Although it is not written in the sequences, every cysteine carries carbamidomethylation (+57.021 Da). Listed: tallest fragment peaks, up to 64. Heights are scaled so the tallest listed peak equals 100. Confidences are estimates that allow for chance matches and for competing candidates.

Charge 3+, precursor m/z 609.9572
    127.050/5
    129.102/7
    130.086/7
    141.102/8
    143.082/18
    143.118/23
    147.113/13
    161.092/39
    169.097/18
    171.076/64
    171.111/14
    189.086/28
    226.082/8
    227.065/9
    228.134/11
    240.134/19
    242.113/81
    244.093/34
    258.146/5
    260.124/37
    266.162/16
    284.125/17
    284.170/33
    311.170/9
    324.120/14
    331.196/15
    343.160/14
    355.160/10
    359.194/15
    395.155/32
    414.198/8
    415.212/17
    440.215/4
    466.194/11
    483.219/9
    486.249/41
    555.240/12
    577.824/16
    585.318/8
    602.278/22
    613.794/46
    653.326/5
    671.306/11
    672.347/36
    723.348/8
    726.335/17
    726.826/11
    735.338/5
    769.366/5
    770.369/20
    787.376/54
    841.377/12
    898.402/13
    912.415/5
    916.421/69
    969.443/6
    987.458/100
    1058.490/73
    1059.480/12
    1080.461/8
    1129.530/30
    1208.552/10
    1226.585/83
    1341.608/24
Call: TSAVQDPAAAEDSVAMHK
ID confidence: 0.99
Modifications: none
Calculated monoisotopic mass: 1826.8469 Da
Precursor mass error: +1.6 ppm
Matched intensity: 89%
Protein match: Methyltransferase (SMACR_06901, A0A8S8ZZQ8)
Residues: 55-72
Neutral mass: 1826.850 Da
Assigned peaks:
    127.050/5 ?
    129.102/7 y1-H2O
    130.086/7 y1-NH3
    141.102/8 internal PA-CO
    143.082/18 internal AA
    143.118/23 internal AV-CO
    147.113/13 y1
    161.092/39 a2
    169.097/18 internal PA
    171.076/64 b2-H2O
    171.111/14 internal AV
    189.086/28 b2
    226.082/8 ?
    227.065/9 ?
    228.134/11 internal VQ
    240.134/19 internal PAA
    242.113/81 b3-H2O
    244.093/34 internal QD
    258.146/5 internal SAV
    260.124/37 b3
    266.162/16 y2-H2O
    284.125/17 internal DPA
    284.170/33 y2
    311.170/9 internal PAAA
    324.120/14 ?
    331.196/15 a4
    343.160/14 internal VQD
    355.160/10 internal DPAA
    359.194/15 b4
    395.155/32 ?
    414.198/8 internal AVQD
    415.212/17 y3
    440.215/4 internal VQDP
    466.194/11 ?
    483.219/9 ?
    486.249/41 y4
    555.240/12 internal PAAAED
    577.824/16 ?
    585.318/8 y5
    602.278/22 b6
    613.794/46 y12²⁺
    653.326/5 ?
    671.306/11 y13²⁺
    672.347/36 y6
    723.348/8 ?
    726.335/17 y14-H2O²⁺
    726.826/11 y14-NH3²⁺
    735.338/5 y14²⁺
    769.366/5 y7-H2O
    770.369/20 b8
    787.376/54 y7
    841.377/12 b17²⁺
    898.402/13 y8-H2O
    912.415/5 ?
    916.421/69 y8
    969.443/6 y9-H2O
    987.458/100 y9
    1058.490/73 y10
    1059.480/12 ?
    1080.461/8 ?
    1129.530/30 y11
    1208.552/10 ?
    1226.585/83 y12
    1341.608/24 y13

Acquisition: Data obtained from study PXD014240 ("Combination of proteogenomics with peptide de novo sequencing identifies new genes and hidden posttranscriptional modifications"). Species: Sordaria macrospora. The sample: strain: R19027 (wild type); genotype: wild type; genome: PRJNA391581; material: mycelium; time: 7 days; medium: BMM liquid medium; method: trypsin digestion, pH 8. The protease here was trypsin.